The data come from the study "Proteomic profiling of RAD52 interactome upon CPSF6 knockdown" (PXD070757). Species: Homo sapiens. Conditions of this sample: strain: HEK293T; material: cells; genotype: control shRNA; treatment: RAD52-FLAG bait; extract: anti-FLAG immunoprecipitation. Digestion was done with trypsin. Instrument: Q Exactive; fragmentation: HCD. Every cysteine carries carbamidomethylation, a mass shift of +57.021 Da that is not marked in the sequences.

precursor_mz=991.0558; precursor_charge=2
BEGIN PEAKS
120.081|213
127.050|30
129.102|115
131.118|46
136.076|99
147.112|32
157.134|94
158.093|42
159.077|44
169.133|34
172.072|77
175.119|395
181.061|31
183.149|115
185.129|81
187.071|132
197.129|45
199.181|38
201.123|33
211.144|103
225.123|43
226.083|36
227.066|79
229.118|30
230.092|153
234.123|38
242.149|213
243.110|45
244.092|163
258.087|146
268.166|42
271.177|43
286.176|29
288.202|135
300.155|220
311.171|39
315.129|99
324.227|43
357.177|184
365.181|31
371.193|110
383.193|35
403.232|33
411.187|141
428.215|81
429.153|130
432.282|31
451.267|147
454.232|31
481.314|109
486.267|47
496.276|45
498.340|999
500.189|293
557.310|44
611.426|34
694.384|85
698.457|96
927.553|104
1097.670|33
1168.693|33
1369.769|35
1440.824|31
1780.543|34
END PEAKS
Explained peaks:
  175.119 y1 +R
  288.202 y2 +L
  498.340 y4 +PI
  611.426 y5 +I
  698.457 y6 +S
  927.553 y8 +TQ
  1097.670 y10 +GL
  1168.693 y11 +A
  1369.769 y13 +SN
  1440.824 y14 +A
  242.149 b2 +LQ
  357.177 b3 +D
  428.215 b4 +A
  158.093 y1-NH3
  271.177 y2-NH3
  481.314 y4-NH3
  225.123 b2-NH3
  411.187 b4-NH3
  157.134 internal-AL-CO
  159.077 internal-AS
  183.149 internal-IP-CO
  185.129 internal-AL
  187.071 internal-DA
  201.123 internal-SI
  211.144 internal-IP
  243.110 internal-NAG
  244.092 internal-QD
  300.155 internal-DAL
  315.129 internal-QDA
  324.227 internal-IPI
  371.193 internal-DALA
Candidate: LQDALASNAGLTQSIPILR 99%
Formula: C86H149N25O28
Monoisotopic mass: 1980.1004 Da
Mass error: -1.7 ppm
Explained intensity: 63%
Backbone bonds with an ion: 13 of 18
Protein: Protein PRRC2B (PRRC2B, Q5JSZ5)
Position in protein: 1813-1831
Precursor neutral mass: 1980.097 Da